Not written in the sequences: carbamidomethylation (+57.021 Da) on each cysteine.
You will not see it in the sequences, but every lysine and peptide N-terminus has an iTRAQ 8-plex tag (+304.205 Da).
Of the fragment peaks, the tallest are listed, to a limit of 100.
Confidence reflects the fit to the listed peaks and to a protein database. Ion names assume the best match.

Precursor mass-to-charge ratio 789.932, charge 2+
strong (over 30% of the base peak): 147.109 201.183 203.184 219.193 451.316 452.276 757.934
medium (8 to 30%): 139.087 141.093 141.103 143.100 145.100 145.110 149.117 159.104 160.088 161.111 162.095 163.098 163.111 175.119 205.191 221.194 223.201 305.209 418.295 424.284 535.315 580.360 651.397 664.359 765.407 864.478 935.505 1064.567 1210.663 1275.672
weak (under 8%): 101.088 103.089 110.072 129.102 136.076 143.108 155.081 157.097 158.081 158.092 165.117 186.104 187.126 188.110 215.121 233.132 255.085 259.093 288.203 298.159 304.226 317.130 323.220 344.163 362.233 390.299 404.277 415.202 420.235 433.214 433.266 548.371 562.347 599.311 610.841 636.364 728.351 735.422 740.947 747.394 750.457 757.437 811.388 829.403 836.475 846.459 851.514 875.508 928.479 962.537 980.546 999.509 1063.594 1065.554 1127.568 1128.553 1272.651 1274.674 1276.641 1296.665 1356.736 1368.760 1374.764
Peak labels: 451.32 = y1 +K, 580.36 = y2 +E, 651.40 = y3 +A, 750.46 = y4 +V, 851.51 = y5 +T, 980.55 = y6 +E, 452.28 = b1 +F, 599.31 = b2 +M[Oxidation], 728.35 = b3 +E, 829.40 = b4 +T, 928.48 = b5 +V, 999.51 = b6 +A, 1128.55 = b7 +E, 562.35 = y2-H2O, 962.54 = y6-H2O, 1063.59 = y7-CH4SO, 535.32 = b2-CH4SO, 664.36 = b3-CH4SO, 765.41 = b4-CH4SO, 811.39 = b4-H2O, 864.48 = b5-CH4SO, 935.51 = b6-CH4SO, 424.28 = a1, 757.93 = p-CH4SO++, 305.21 = cleaved tag
Top hit: FM[Oxidation]ETVAEK (confident)
Modified residues: oxidation on M2
Molecular formula: C56[13C]14H115N15[15N]2O21S
Intensity explained: 27%
Protein match: Clusterin (CLU, P10909)
Position in protein: 430-437
Measured neutral mass: 1577.849 Da

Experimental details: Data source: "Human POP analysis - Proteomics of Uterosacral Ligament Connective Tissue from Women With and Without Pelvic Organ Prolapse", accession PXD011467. The sample is from Homo sapiens. Experimental condition: material: uterosacral ligament connective tissue. The protease used was trypsin. Instrument for these spectra: Q Exactive.